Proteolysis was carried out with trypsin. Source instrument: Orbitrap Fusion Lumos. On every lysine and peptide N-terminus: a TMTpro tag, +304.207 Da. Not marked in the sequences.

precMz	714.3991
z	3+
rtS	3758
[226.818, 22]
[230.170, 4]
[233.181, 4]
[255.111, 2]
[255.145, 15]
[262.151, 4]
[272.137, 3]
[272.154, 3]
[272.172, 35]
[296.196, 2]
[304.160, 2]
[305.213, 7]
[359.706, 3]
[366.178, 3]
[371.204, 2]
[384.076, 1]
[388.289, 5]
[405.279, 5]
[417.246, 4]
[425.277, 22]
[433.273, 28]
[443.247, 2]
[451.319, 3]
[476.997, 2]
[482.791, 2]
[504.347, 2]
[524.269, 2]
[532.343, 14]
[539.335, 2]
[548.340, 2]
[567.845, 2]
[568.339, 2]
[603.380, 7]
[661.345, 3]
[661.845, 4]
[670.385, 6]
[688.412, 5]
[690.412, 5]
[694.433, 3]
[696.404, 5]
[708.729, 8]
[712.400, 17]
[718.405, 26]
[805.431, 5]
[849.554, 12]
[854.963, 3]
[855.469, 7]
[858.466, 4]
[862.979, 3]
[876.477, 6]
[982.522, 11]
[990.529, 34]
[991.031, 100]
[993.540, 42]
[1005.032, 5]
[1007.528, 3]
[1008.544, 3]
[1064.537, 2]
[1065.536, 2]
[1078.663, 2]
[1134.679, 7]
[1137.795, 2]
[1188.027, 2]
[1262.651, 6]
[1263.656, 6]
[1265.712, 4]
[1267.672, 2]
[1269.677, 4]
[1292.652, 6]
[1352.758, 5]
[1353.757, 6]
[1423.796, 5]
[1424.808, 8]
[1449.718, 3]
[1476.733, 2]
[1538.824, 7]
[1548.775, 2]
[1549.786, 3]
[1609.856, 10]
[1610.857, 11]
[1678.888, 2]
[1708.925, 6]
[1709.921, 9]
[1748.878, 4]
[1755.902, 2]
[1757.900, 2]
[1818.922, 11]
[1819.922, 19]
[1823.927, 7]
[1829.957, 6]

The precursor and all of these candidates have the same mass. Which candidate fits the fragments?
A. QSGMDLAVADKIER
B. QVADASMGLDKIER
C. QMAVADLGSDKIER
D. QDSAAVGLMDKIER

Answer: B

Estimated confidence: confident, 99%
Annotated peaks:
304.16: y2
417.25: y3
849.55: y4
425.28: y4(2+)
482.79: y5(2+)
539.34: y6(2+)
1134.68: y7
567.85: y7(2+)
1265.71: y8
1352.76: y9
1423.80: y10
712.40: y10(2+)
1538.82: y11
1609.86: y12
805.43: y12(2+)
1708.93: y13
854.96: y13(2+)
433.27: b1
532.34: b2
603.38: b3
718.41: b4
876.48: b6
1007.53: b7
1064.54: b8
1292.65: b10
862.98: b11(2+)
858.47: b6-H2O
405.28: a1
504.35: a2
690.41: a4
708.73: parent-NH3(3+)
305.21: intact tag
1065.54: b8+i
1353.76: y9+i
1610.86: y12+i
1709.92: y13+i